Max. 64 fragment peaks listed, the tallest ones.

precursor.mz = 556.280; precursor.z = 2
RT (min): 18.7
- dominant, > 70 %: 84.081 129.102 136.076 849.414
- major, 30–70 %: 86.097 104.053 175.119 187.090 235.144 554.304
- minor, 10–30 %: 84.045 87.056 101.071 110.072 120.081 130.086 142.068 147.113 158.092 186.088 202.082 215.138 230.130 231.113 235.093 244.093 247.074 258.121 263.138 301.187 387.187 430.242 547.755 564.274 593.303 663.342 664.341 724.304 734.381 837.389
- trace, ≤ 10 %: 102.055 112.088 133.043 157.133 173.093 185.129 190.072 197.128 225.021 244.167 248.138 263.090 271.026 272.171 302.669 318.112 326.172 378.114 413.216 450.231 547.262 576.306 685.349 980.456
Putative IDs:
- YVNAAYGPTR	99%
PTMs: none
Elemental formula: C50H74N14O15
Calculated monoisotopic mass: 1110.5458 Da
Cleavages seen: 5 of 9
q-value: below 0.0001
Protein match: Microtubule actin cross linking factor 1 (EmuJ_000471500, A0A068Y5P3)
Protein positions: 2717-2726
Taxon: Echinococcus multilocularis
Order taken from the database: Y1-V2, N3-A4, G7-T9
Annotation: 175.119 = y1+; 430.242 = y4+; 593.303 = y5+; 664.341 = y6+; 849.414 = y8+; 263.138 = b2+; 158.092 = y1-NH3+; 413.216 = y4-NH3+; 235.144 = a2+; 87.056 = imm N; 112.088 = imm R-NH3; 136.076 = imm Y

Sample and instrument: The sample was obtained from Echinococcus multilocularis. Experimental condition: material: metacestode vesicle tissue; method: nanoLC C18, Q Exactive, data-dependent label-free. Protease used: trypsin. Fragmentation type: HCD.